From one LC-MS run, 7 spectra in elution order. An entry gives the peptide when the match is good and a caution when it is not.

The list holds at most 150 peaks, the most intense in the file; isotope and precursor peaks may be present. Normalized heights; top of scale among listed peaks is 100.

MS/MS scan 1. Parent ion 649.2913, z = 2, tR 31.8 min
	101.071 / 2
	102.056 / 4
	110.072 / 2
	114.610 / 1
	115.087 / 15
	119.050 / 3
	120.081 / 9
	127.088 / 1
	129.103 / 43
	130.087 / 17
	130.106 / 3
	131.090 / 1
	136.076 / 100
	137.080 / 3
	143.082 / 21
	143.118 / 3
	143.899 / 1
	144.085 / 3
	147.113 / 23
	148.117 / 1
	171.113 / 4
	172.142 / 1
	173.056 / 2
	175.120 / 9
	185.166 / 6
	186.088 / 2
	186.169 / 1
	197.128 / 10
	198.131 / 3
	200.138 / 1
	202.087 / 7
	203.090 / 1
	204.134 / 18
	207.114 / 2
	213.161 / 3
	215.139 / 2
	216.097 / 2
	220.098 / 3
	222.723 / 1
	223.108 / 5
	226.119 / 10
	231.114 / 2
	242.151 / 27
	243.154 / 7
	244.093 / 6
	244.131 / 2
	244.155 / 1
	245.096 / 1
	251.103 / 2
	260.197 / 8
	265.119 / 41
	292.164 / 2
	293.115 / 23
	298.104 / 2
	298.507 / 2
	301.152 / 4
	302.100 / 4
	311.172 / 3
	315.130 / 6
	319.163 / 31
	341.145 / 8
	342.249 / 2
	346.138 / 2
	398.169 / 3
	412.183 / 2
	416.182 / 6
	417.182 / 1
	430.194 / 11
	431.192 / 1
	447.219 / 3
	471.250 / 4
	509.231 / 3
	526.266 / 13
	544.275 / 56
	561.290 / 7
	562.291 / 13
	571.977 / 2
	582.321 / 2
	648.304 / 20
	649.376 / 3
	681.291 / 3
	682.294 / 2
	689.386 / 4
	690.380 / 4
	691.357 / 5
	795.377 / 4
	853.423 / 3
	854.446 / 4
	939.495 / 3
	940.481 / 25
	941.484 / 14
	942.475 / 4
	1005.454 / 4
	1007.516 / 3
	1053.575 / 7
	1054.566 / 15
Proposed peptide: YEANEFPQN(deam)GK
Probability correct: 0.99
Bonds covered: 6 of 10 | Source protein: NAD nucleotidase (nadN, A0AAE6ISJ6)
Assigned peaks: imm(Q) 101.071, imm(E) 102.056, imm(F) 120.081, y_1-H2O 129.103, y_1-NH3 130.087, y_1-H2O 13C 130.106, y_1-NH3 13C 131.090, imm(Y) 136.076, imm(Y) 13C 137.080, y_1 147.113, y_1 13C 148.117, int. N(deam)G 173.056, int. AN 186.088, y_2 204.134, int. NE-CO 216.097, int. PQ 226.119, int. NE 244.093, int. NE 13C 245.096, a_2 265.119, b_2 293.115, y_3-H2O 301.152, int. EAN 315.130, y_3 319.163, int. PQN(deam) 341.145, b_3-H2O 346.138, int. PQN(deam)G 398.169, y_4-NH3 430.194, y_4 447.219, y_5 544.275, y_9 1005.454

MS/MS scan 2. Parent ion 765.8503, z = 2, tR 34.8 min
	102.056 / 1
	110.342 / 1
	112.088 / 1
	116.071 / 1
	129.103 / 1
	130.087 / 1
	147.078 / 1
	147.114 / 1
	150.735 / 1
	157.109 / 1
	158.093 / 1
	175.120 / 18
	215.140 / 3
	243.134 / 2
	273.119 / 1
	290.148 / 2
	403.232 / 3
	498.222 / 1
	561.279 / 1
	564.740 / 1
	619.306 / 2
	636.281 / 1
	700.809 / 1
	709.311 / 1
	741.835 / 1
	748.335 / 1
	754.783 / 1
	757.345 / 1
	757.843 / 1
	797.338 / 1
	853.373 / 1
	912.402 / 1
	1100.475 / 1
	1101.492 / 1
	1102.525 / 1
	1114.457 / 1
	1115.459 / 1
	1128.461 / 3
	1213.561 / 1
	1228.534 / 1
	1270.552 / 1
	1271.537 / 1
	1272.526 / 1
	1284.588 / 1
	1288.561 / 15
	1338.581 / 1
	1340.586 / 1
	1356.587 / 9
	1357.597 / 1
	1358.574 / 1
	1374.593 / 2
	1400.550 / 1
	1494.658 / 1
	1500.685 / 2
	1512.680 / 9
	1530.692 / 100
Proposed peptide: IESSSGLSESEIDR with a sodium ion in place of a proton (+21.982 Da) (unlocalised)
Probability correct: 0.40
Assigned peaks: imm(E) 102.056, imm(R-NH3) 112.088, y_1-H2O 157.109, y_1-NH3 158.093, y_1 175.120, a_2 215.140, b_2 243.134, y_2-NH3 273.119, y_2 290.148, y_3 403.232, y_5 619.306, y_12-NH3++ 636.281, y_13-NH3++ 700.809, y_13++ 709.311, p-NH3++ 757.345, p-NH3++ 13C 757.843, b_9 912.402, a_11 1100.475, b_11 1128.461, y_12-H2O 1270.552, y_12-NH3 1271.537, y_12 1288.561, b_13-H2O 1338.581, b_13 1356.587, b_13 13C 1357.597, p 1530.692

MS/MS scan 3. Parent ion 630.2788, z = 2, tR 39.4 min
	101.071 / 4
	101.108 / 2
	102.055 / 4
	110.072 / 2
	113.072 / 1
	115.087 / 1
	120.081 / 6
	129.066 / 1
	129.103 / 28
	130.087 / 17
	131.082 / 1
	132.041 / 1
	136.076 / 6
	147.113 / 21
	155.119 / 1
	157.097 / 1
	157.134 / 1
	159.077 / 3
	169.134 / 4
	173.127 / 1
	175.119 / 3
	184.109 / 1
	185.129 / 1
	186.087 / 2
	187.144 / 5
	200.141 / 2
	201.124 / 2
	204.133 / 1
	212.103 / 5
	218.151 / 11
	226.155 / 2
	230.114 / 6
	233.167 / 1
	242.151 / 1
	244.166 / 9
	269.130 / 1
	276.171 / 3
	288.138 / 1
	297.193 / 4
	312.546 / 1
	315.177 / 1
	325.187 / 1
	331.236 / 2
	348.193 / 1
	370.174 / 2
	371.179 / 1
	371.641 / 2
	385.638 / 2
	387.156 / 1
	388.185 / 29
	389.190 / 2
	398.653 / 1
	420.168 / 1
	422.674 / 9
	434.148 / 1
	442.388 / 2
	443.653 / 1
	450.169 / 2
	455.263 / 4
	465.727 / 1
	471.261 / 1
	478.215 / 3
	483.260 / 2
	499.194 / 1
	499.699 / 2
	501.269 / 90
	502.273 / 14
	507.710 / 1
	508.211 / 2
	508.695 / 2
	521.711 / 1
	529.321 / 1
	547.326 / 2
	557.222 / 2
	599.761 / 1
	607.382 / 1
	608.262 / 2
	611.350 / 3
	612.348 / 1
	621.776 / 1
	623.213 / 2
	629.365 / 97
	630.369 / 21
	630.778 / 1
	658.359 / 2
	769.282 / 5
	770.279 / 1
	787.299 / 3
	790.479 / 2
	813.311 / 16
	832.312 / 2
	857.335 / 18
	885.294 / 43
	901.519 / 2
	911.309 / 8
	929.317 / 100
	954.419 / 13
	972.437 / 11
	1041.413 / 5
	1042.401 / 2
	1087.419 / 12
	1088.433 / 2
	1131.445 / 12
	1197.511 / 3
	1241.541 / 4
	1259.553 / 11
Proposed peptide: TGEPVYEDIAK, carrying a calcium ion in place of two protons (+37.947 Da) at an undetermined site
Probability correct: 0.90
Source protein: Cytoplasmic filament protein A (cfpA, Q9RR47)
Assigned peaks: imm(K) 101.108, imm(E) 102.055, y_1-H2O 129.103, y_1-NH3 130.087, a_2 131.082, imm(Y) 136.076, y_1 147.113, b_2 159.077, y_2-H2O 200.141, y_2-NH3 201.124, y_2 218.151, y_3 331.236, b_8-H2O 911.309, b_8 929.317, y_8-H2O 954.419, y_8 972.437, b_9 1042.401, p 1259.553

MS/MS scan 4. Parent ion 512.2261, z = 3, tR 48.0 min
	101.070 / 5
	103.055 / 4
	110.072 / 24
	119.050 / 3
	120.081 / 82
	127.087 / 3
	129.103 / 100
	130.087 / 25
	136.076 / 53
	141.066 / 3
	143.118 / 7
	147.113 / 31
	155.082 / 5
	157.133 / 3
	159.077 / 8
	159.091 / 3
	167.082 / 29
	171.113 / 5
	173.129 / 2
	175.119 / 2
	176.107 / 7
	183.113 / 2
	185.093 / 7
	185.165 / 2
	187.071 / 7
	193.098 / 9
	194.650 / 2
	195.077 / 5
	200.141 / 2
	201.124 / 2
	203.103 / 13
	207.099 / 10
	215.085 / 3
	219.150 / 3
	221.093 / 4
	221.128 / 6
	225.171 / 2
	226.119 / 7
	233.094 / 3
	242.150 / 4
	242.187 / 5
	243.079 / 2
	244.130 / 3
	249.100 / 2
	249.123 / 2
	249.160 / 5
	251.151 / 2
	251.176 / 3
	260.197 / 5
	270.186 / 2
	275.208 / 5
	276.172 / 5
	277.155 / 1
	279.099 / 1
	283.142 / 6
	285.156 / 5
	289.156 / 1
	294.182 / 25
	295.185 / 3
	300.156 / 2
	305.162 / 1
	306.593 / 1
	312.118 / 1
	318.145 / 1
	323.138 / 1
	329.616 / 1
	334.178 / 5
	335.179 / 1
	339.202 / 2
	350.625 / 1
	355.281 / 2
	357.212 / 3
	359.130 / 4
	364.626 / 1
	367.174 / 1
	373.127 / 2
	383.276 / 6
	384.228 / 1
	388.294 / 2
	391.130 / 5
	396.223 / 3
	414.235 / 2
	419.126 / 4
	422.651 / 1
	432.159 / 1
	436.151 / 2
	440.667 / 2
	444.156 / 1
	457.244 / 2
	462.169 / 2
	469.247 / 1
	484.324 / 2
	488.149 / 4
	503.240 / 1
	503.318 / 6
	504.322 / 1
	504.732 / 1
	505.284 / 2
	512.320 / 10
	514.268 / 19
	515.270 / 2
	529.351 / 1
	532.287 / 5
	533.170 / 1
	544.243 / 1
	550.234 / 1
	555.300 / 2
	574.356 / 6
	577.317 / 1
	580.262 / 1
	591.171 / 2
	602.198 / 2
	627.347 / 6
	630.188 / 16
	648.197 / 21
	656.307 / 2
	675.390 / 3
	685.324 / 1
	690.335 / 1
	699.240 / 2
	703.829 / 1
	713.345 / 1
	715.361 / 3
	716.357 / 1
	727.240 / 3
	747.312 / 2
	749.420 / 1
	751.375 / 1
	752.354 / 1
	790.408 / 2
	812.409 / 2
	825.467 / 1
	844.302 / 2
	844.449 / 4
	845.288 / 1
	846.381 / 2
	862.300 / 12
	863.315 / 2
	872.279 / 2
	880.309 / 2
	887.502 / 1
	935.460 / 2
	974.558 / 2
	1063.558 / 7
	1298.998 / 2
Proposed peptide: DAAHDGGPYIGYFK, carrying an aluminium ion in place of three protons (+23.958 Da) at an undetermined site
Probability correct: 0.90
Source protein: Flagellar filament outer layer protein (flaA, A0A0B7GZY3)
Assigned peaks: imm(H) 110.072, imm(F) 120.081, int. GP-CO 127.087, y_1-H2O 129.103, y_1-NH3 130.087, imm(Y) 136.076, int. IG-CO 143.118, y_1 147.113, int. GP 155.082, a_2 159.077, int. IG 171.113, b_2 187.071, int. GY-CO 193.098, int. GY 221.093, y_4-NH3++ 249.123, y_2-H2O 276.172, y_2-NH3 277.155, y_2 294.182, y_2 13C 295.185, int. GPY 318.145, int. YIG 334.178, int. YIG 13C 335.179, b_8++ 373.127, int. AAHD(al) 419.126, y_3 457.244, y_4 514.268, y_4 13C 515.270, b_6 591.171, y_5 627.347, b_7-H2O 630.188, b_7 648.197, b_8-H2O 727.240, y_6 790.408

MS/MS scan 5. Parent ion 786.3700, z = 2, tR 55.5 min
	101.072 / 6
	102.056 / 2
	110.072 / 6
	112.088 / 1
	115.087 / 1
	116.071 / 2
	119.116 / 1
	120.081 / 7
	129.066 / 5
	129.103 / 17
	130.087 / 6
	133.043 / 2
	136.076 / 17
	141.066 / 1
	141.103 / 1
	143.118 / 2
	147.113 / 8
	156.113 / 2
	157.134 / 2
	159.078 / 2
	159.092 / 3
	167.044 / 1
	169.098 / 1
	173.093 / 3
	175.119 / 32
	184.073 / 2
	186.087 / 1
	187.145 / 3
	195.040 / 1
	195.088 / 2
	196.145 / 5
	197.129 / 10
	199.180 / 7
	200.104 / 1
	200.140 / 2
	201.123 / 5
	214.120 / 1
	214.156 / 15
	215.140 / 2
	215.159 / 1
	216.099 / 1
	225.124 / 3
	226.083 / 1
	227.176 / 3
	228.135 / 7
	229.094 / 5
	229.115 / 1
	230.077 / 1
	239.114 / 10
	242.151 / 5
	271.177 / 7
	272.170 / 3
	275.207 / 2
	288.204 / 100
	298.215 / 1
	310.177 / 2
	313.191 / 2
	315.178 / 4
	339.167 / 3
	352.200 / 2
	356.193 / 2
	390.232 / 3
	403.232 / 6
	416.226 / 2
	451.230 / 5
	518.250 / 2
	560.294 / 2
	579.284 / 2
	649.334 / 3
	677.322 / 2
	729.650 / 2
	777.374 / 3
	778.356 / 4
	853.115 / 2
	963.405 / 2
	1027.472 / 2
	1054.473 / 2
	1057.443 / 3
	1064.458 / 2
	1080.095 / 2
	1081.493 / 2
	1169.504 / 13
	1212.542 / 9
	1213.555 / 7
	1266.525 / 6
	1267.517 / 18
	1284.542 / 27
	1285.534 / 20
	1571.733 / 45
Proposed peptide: QLNVAEFTEDDIR with a sodium ion in place of a proton (+21.982 Da); the site is not settled
Probability correct: 0.90
Source protein: Formate acetyltransferase (pflB, A0AAE6IX37)
Assigned peaks: a_1 101.072, imm(E) 102.056, imm(R-NH3) 112.088, imm(F) 120.081, y_1 175.119, int. LN-CO 200.140, int. NV 214.120, a_2 214.156, a_2 13C 215.159, b_2-NH3 225.124, int. LN 228.135, b_2 242.151, y_2-NH3 271.177, y_2 288.204, b_3-NH3 339.167, b_3 356.193, y_3 403.232, y_4 518.250, b_6 677.322, p-H2O++ 777.374, b_9 1054.473, b_10 1169.504, b_11-H2O 1266.525, b_11-NH3 1267.517, b_11 1284.542, p 1571.733

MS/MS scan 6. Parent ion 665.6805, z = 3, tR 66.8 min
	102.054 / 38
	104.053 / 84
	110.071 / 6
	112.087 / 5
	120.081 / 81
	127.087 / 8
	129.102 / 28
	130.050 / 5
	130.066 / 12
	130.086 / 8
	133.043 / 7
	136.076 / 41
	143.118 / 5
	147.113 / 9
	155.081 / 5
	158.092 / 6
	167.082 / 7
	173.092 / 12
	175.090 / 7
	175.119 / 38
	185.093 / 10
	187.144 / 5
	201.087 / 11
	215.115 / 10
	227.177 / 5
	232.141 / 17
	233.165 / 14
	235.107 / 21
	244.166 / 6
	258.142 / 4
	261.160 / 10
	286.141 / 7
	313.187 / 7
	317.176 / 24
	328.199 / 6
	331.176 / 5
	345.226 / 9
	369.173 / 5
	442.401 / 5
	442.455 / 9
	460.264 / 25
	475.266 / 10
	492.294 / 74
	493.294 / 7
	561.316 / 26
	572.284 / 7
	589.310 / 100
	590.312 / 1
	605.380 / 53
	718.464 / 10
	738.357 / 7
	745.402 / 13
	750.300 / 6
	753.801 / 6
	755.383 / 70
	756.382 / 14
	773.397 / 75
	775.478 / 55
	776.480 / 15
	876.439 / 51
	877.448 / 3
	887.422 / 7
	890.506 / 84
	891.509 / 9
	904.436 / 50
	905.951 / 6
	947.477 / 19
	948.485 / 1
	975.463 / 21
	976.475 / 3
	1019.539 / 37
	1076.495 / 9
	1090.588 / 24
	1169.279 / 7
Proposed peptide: RGVFEPSMAEN(deam)GLIFLGR with an M+1 precursor
Probability correct: 0.90
Bonds covered: 13 of 17 | Source protein: DUF1957 domain-containing protein (FUT82_06130, A0A0B7GR54)
Assigned peaks: imm(E) 102.054, imm(M) 104.053, imm(R-NH3) 112.087, imm(F) 120.081, y_1-NH3 158.092, int. PS-H2O 167.082, int. AE-CO 173.092, y_1 175.119, int. PS 185.093, int. AE 201.087, y_2-NH3 215.115, int. LI 227.177, y_2 232.141, int. IF-CO 233.165, int. IF 261.160, int. N(deam)GL 286.141, y_3-NH3 328.199, y_3 345.226, b_4 460.264, y_4-NH3 475.266, y_4 492.294, y_4 13C 493.294, a_5 561.316, b_5-NH3 572.284, b_5 589.310, b_5 13C 590.312, y_5 605.380, y_6 718.464, a_7 745.402, b_7-H2O 755.383, b_7-H2O 13C 756.382, b_7 773.397, y_7 775.478, y_7 13C 776.480, a_8 876.439, a_8 13C 877.448, b_8-NH3 887.422, y_8 890.506, y_8 13C 891.509, b_8 904.436, a_9 947.477, a_9 13C 948.485, b_9 975.463, b_9 13C 976.475, y_9 1019.539, y_10 1090.588

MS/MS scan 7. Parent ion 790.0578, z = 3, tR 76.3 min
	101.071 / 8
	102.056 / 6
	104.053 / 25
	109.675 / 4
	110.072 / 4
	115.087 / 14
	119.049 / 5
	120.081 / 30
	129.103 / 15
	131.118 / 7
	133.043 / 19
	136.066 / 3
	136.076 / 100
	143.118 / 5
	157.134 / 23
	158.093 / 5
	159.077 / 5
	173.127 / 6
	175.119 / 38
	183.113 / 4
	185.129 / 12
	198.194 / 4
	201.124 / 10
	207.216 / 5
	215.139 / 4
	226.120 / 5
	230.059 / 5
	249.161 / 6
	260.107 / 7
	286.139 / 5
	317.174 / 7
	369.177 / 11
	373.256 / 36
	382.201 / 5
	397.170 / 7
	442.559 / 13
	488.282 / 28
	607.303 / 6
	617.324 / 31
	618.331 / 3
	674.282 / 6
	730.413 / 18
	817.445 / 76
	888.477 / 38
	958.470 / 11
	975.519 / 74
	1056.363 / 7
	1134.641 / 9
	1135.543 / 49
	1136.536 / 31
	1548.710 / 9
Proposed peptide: ALMQN(deam)GIEVYIC(cam)SASLEDVVR
Probability correct: 0.85
Bonds covered: 10 of 20 | Source protein: phosphoserine phosphatase (FUT82_00625, A0A0B7GUH7)
Assigned peaks: imm(Q) 101.071, imm(E) 102.056, imm(M) 104.053, imm(C(cam)) 133.043, imm(Y) 136.076, a_2 157.134, y_1-NH3 158.093, int. SA 159.077, int. SL-CO 173.127, y_1 175.119, int. SL-H2O 183.113, b_2 185.129, int. SL 201.124, int. MQ 260.107, int. N(deam)GI 286.139, y_3 373.256, y_4 488.282, y_5 617.324, y_5 13C 618.331, y_6 730.413, y_7 817.445, y_8 888.477, y_9-NH3 958.470, y_9 975.519, y_10 1135.543

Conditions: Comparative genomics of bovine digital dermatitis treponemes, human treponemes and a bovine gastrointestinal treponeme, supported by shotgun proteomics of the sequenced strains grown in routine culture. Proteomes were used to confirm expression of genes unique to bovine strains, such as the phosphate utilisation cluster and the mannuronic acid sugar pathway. The sample: material: cell pellet. Protease for the digest: trypsin. Measurements were performed with Q Exactive as the instrument.